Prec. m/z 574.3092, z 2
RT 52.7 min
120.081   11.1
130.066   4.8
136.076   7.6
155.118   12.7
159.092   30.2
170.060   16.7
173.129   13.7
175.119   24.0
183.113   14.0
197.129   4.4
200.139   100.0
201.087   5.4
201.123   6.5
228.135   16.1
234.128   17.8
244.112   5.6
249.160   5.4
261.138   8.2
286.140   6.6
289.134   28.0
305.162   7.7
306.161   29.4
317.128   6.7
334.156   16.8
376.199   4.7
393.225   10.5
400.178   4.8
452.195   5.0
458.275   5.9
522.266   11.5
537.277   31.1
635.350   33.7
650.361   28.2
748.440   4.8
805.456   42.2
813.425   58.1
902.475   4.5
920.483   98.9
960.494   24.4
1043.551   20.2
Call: NIN(deam)GIIEAFR
Conf.: 0.99
Alternatives: -
Modifications: deamidation on N3
Formula: C51H82N14O16
Mass error: +0.5 ppm
Intensity explained: 49%
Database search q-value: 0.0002
Observed mass: 1146.604 Da
Residues the ladder does not order: N1-I2, A8-F9
Interpreted peaks:
120.081 → imm. F
175.119 → y1+
200.139 → a2+
201.087 → internal EA
228.135 → b2+
286.140 → internal IN(deam)G
305.162 → y2-NH3+
376.199 → y3-NH3+
393.225 → y3+
400.178 → b4+
522.266 → y4+
635.350 → y5+
748.440 → y6+
805.456 → y7+
902.475 → y8-H2O+
920.483 → y8+

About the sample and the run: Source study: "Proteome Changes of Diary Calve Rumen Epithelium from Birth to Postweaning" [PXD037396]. organism=Bos taurus. The sample: strain: Holstein; material: rumen epithelium. Peptides were generated by digestion with trypsin. Fragment spectra were generated by HCD and measured on Q Exactive HF.